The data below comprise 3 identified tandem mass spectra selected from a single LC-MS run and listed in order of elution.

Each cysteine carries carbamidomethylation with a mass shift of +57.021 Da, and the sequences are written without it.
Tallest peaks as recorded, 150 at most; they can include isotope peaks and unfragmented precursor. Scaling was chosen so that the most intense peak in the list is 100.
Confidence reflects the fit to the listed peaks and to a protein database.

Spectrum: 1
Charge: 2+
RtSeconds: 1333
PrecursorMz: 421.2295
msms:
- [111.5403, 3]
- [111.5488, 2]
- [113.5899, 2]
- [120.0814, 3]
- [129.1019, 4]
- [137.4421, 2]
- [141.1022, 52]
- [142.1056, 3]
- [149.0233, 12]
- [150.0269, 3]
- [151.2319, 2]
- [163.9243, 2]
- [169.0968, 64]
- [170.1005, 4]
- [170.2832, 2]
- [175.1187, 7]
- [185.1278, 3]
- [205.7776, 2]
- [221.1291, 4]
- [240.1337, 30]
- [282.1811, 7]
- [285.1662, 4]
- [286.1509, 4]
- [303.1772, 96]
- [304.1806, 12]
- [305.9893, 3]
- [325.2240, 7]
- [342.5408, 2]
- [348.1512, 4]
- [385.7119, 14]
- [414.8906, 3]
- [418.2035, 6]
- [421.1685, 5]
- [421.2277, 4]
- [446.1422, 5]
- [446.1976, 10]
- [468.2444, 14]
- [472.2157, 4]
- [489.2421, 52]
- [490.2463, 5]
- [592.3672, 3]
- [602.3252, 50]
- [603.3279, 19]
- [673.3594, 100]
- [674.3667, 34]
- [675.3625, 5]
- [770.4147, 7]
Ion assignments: y1 +R at 175.12 | y2 +Q at 303.18 | y3 +D at 418.20 | y4 +A at 489.24 | y5 +I at 602.33 | y6 +A at 673.36 | y7 +P at 770.41 | y7^2 at 385.71 | b2 +AP at 169.10 | b3 +A at 240.13 | y2-H2O at 285.17 | y2-NH3 at 286.15 | y4-NH3 at 472.22 | a2 at 141.10 | parent^2 at 421.23 | internal AI at 185.13 | internal PAI at 282.18 | internal PAIAD at 468.24 | a2 13C at 142.11 | b2 13C at 170.10 | y2 13C at 304.18 | y4 13C at 490.25 | y5 13C at 603.33 | y6 13C at 674.37
Leading candidate: APAIADQR
Estimated confidence: 0.99
Formula: C35H60N12O12
Source protein: Zinc finger MYM-type protein 5 (ZMYM5, Q9UJ78)
Measured neutral mass: 840.444 Da
Order not fixed by the main ion series: none

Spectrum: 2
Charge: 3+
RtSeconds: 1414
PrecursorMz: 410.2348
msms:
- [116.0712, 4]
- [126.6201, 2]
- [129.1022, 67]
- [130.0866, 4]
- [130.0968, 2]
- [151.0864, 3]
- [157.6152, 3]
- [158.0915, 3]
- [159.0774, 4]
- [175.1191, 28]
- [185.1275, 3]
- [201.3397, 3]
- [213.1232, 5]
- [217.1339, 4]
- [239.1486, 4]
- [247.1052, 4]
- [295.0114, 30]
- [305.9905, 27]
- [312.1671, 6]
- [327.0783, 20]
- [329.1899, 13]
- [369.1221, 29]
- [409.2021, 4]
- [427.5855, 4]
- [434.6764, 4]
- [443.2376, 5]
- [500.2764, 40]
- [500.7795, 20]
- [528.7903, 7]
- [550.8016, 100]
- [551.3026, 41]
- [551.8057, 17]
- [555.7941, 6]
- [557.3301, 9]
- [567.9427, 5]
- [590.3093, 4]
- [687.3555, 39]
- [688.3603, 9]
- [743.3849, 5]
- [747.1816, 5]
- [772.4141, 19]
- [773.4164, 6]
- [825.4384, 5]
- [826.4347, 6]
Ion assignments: y1 +R at 175.12 | y3 +PG at 329.19 | y4 +N at 443.24 | y5 +F at 590.31 | y6 +P at 687.36 | y9^2 +GVR at 500.28 | y10^2 +T at 550.80 | y1-NH3 at 158.09 | y3-NH3 at 312.17 | y7-NH3 at 826.43 | b2-NH3 at 213.12 | internal TG at 159.08 | y9^2 13C at 500.78 | y10^2 13C at 551.30 | y10^2 13C2 at 551.81 | y6 13C at 688.36
Leading candidate: KTGVRPFNPGR
Estimated confidence: 0.99
Formula: C54H89N19O14
Source protein: Zinc finger MYM-type protein 5 (ZMYM5, Q9UJ78)
Measured neutral mass: 1227.683 Da
Order not fixed by the main ion series: G3-R5, P9-G10

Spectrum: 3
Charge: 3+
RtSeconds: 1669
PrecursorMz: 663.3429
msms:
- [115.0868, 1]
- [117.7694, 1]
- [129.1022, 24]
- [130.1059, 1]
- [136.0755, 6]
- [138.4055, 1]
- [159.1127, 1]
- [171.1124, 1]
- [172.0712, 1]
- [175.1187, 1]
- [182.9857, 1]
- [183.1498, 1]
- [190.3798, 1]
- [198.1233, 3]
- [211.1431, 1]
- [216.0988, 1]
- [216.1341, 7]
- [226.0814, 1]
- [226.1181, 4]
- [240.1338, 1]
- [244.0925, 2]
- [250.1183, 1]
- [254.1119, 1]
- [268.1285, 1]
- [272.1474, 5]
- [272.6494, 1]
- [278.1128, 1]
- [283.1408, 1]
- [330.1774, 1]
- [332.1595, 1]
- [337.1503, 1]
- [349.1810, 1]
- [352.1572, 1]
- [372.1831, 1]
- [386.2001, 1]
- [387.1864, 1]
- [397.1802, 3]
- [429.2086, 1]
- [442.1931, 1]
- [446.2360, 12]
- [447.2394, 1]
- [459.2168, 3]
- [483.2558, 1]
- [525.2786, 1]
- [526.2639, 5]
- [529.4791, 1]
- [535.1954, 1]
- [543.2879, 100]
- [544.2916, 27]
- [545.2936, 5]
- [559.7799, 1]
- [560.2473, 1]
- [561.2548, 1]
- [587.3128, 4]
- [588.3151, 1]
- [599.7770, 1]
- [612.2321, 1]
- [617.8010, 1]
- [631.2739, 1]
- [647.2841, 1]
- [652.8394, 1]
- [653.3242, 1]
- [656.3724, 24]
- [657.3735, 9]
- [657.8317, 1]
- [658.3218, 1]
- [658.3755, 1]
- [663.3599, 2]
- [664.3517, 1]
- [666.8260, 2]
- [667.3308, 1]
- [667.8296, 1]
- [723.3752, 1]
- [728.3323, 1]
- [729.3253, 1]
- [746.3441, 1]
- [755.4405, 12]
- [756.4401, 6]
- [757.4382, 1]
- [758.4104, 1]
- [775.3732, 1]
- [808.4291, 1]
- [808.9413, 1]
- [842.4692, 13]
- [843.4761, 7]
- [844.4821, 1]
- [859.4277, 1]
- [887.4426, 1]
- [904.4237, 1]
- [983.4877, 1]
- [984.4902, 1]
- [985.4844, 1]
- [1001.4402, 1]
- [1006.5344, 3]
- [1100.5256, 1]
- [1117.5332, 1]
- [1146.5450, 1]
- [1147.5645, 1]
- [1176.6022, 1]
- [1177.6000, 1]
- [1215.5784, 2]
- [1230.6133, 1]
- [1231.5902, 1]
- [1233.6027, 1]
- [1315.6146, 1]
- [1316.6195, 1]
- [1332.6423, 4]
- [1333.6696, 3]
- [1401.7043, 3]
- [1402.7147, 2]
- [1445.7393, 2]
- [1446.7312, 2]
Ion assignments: y1 +R at 175.12 | y3 +SS at 349.18 | y4 +P at 446.24 | y5 +P at 543.29 | y5^2 at 272.15 | y6 +I at 656.37 | y7 +V at 755.44 | y8 +S at 842.47 | y11 +GNY at 1176.60 | y12^2 +Q at 652.84 | y13 +P at 1401.70 | b2 +SK at 216.13 | b3 +N at 330.18 | b4 +E at 459.22 | b5 +K at 587.31 | b9 at 983.49 | b10 +Y at 1146.55 | b12 +SV at 1332.64 | b12^2 at 666.83 | b13 +I at 1445.74 | b13^2 at 723.38 | y3-NH3 at 332.16 | y4-NH3 at 429.21 | y5-H2O at 525.28 | y5-NH3 at 526.26 | b2-H2O at 198.12 | b4-NH3 at 442.19 | b11-H2O at 1215.58 | b12-NH3 at 1315.61 | b12-H2O^2 at 657.83 | b12-NH3^2 at 658.32 | internal GN at 172.07 | internal IP-CO at 183.15 | internal IP at 211.14 | internal NE-CO at 216.10 | internal NE-H2O at 226.08 | internal PQ at 226.12 | internal NE at 244.09 | internal NY-CO at 250.12 | internal NY at 278.11 | internal PQG at 283.14 | internal PQGN at 397.18 | internal EKPQ at 483.26 | internal PQGNY at 560.25 | imm(Y) at 136.08 | y5^2 13C at 272.65 | y4 13C at 447.24 | y5 13C at 544.29 | y5 13C2 at 545.29 | b5 13C at 588.32 | y6 13C at 657.37 | y6 13C2 at 658.38 | b12^2 13C at 667.33 | b12^2 13C2 at 667.83 | y7 13C at 756.44 | y7 13C2 at 757.44 | y8 13C at 843.48 | y8 13C2 at 844.48 | b9 13C at 984.49 | y11 13C at 1177.60 | b12-NH3 13C at 1316.62 | y13 13C at 1402.71 | b13 13C at 1446.73
Leading candidate: SKNEKPQGNYSVIPPSSR
Estimated confidence: 0.99
Formula: C85H138N26O29
Source protein: Zinc finger MYM-type protein 5 (ZMYM5, Q9UJ78)
Measured neutral mass: 1987.007 Da
Order not fixed by the main ion series: S1-K2, G8-N9

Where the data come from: Sample organism: Homo sapiens. Ion dissociation was performed by HCD.